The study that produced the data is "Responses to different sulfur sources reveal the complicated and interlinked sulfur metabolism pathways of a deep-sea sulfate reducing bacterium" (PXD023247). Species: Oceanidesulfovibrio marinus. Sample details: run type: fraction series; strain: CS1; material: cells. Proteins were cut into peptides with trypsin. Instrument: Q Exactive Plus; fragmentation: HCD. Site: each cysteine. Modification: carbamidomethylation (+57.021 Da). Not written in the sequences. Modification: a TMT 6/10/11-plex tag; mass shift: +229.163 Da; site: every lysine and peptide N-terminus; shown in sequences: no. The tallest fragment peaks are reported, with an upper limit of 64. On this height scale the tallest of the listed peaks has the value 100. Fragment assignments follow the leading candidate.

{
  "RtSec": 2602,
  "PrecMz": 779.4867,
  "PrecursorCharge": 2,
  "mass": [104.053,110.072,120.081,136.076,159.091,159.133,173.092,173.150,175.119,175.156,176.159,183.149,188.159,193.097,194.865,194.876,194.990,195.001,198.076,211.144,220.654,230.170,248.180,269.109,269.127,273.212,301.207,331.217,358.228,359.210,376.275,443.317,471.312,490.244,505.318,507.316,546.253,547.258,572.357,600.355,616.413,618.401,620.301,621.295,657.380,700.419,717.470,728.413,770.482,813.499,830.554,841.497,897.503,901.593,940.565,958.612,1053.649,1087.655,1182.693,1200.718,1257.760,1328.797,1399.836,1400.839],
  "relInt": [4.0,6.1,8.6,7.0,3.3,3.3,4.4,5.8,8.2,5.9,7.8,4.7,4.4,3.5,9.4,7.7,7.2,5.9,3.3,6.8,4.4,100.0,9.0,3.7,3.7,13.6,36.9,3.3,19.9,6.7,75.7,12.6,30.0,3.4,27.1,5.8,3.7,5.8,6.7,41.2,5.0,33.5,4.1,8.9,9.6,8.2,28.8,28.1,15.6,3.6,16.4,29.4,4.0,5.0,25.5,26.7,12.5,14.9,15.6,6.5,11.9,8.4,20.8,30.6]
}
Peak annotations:
230.170: intact tag
273.212: a1
301.207: b1
358.228: b2
376.275: y1
443.317: a3
471.312: b3
505.318: y2
572.357: a4
600.355: b4
618.401: y3
657.380: b5
700.419: a6
717.470: y4
728.413: b6
770.482: precursor-H2O 2+
813.499: a7
830.554: y5
841.497: b7
901.593: y6
940.565: b8
958.612: y7
1053.649: b9
1087.655: y8
1182.693: b10
1257.760: y10
Possible sequences:
  AGLEGAIVLEK - very strong, 99%
Modifications: only the fixed ones
Error: +2.9 ppm
Explained intensity: 72%
Cleavages seen: 10 of 10
Species: Oceanidesulfovibrio marinus
Neutral mass: 1556.959 Da
Residues the ladder does not order: none